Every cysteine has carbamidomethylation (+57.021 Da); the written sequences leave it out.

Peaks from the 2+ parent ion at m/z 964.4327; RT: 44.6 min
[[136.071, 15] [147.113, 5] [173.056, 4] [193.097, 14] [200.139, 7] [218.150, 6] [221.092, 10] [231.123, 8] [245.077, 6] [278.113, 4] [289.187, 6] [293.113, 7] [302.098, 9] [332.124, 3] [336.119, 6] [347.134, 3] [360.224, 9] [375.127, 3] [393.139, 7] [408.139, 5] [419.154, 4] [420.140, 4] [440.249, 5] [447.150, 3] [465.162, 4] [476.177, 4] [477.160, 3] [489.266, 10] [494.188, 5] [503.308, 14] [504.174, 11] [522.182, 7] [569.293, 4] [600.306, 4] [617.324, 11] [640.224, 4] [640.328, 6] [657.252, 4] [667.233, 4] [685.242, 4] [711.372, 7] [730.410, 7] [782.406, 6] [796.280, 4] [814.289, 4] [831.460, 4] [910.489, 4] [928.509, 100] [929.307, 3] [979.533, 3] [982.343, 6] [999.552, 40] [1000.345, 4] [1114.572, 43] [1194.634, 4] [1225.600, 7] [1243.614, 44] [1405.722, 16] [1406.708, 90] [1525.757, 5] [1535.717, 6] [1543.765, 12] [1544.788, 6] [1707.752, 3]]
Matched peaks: 928.51 [y9], 1243.61 [y12], 1114.57 [y11], 999.55 [y10], 193.10 [a2], 617.32 [y6], 504.17 [b5-H2O], 489.27 [y5], 221.09 [b2], 302.10 [internal-GDE], 360.22 [y4], 200.14 [y2-H2O], 393.14 [b4], 1225.60 [y12-H2O], 522.18 [b5], 293.11 [internal-EY], 730.41 [y7], 289.19 [y3], 982.34 [b9-H2O], 640.33 [internal-PTLQEA], 1535.72 [y14], 218.15 [y2], 245.08 [internal-DE], 336.12 [internal-YGD], 440.25 [internal-PTLQ], 494.19 [a5], 408.14 [internal-DEY], 147.11 [y1], 569.29 [internal-PTLQE], 465.16 [internal-YGDE], 831.46 [y8], 910.49 [y9-H2O], 814.29 [b7], 1000.35 [b9], 667.23 [b6-H2O], 685.24 [b6], 278.11 [b3], 173.06 [internal-GD], 657.25 [a6], 796.28 [b7-H2O], 375.13 [b4-H2O], 929.31 [b8]
Matches: {"GYGDEYEDAPTLQEAAAK": "very high"}
Mods: none
Molecular formula: C83H122N20O33
Monoisotopic mass: 1926.8483 Da
Error: +1.3 ppm
Explained intensity: 68%
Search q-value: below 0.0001
Protein: TRIP4/RQT4 C2HC5-type zinc finger domain-containing protein (SMACR_09042, A0A8S8ZI32)
Precursor neutral mass: 1926.851 Da

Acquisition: Source species: Sordaria macrospora. Sample conditions: strain: R19027 (wild type); genotype: wild type; genome: PRJNA391581; material: mycelium; time: 7 days; medium: BMM liquid medium; method: trypsin digestion, pH 8. Protein cleavage by trypsin.